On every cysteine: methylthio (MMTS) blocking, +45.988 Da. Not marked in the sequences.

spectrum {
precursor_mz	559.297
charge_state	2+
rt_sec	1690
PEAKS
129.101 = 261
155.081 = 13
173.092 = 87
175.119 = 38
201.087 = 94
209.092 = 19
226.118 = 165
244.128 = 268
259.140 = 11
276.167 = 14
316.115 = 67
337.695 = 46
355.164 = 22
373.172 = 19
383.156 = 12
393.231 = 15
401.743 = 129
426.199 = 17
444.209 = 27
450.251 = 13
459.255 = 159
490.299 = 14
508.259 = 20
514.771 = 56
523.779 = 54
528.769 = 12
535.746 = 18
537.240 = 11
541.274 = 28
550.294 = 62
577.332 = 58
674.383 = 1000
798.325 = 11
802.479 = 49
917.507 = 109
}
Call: AEDKPSTITR (prob. 99%)
Formula: C46H80N14O18
Intensity explained: 81%
Cleavages seen: 8 of 9
From protein: FABP domain-containing protein (HPBE_LOCUS22196, A0A3P8BXV7)
Location: 99-108
Protein's organism: Heligmosomoides polygyrus
Stretches of unproven order: T7-I8
Assignments:
- y1 +R, 175.119
- y2 +T, 276.167
- y4 +TI, 490.299
- y5 +S, 577.332
- y6 +P, 674.383
- y6++, 337.695
- y7 +K, 802.479
- y7++, 401.743
- y8 +D, 917.507
- y8++, 459.255
- y9++ +E, 523.779
- b2 +AE, 201.087
- b3 +D, 316.115
- b4 +K, 444.209
- y2-NH3, 259.140
- y7-NH3++, 393.231
- y8-H2O++, 450.251
- y9-H2O++, 514.771
- b4-H2O, 426.199
- a2, 173.092
- precursor-H2O++, 550.294
- internal DK, 244.128
- internal EDK-H2O, 355.164
- internal EDK, 373.172

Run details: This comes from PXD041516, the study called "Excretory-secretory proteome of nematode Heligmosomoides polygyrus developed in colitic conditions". Sample: Heligmosomoides polygyrus bakeri. Recorded for this sample: material: excretory-secretory products; time: L4 stage (6 days post infection). The peptides come from proteins digested with trypsin. The measurements were made on LTQ Orbitrap Elite.